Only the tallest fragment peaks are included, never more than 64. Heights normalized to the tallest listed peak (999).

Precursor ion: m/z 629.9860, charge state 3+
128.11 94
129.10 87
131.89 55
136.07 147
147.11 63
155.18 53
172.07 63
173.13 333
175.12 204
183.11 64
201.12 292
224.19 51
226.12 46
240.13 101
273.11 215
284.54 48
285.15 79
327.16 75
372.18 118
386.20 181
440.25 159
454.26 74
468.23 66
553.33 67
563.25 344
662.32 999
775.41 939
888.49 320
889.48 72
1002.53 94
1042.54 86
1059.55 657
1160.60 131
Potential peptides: unassigned
Neutral mass: 1886.936 Da

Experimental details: Experimental condition: organism: Nicotiana benthamiana. Enzyme used for proteolysis: trypsin. Fragmentation by HCD; spectra measured on Orbitrap Exploris 480.